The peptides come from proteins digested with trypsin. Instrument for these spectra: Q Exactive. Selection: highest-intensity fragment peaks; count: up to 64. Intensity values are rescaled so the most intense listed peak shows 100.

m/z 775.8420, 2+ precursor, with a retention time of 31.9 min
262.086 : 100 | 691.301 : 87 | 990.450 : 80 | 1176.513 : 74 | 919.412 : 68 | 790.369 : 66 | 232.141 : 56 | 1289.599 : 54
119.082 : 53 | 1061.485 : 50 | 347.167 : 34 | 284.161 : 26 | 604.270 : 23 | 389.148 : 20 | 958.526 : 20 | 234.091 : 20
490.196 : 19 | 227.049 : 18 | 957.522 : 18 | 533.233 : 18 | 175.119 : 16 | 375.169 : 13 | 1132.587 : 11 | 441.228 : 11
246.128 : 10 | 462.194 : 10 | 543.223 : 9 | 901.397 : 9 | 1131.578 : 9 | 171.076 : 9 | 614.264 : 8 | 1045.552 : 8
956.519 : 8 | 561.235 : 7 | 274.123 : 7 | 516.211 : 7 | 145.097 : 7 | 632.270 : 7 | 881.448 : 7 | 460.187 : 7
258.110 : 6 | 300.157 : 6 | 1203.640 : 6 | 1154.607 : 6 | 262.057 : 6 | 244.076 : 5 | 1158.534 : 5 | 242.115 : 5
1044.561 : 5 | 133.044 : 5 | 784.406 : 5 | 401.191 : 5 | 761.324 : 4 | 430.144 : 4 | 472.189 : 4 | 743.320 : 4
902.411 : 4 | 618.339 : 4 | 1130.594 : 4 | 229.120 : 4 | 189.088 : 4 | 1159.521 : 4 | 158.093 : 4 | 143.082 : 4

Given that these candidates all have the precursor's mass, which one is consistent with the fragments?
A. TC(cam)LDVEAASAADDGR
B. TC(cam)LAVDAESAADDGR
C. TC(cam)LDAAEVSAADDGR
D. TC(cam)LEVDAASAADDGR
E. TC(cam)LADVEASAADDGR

Answer: C (TC(cam)LDAAEVSAADDGR).

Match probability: 0.99
Peak identities: 133.044: C(cam) immonium, 143.082: internal-AA, 158.093: y1-NH3, 175.119: y1, 229.120: internal-LD, 232.141: y2, 234.091: a2, 244.076: b2-H2O, 246.128: internal-C(cam)L-CO, 258.110: internal-DAA, 262.086: b2, 274.123: internal-C(cam)L, 300.157: internal-LDA, 347.167: y3, 375.169: b3, 389.148: internal-C(cam)LD, 460.187: internal-C(cam)LDA, 462.194: y4, 472.189: b4-H2O, 490.196: b4, 516.211: y5-NH3, 533.233: y5, 543.223: b5-H2O, 561.235: b5, 604.270: y6, 614.264: b6-H2O, 632.270: b6, 691.301: y7, 790.369: y8, 901.397: y9-H2O, 919.412: y9, 990.450: y10, 1061.485: y11, 1176.513: y12, 1289.599: y13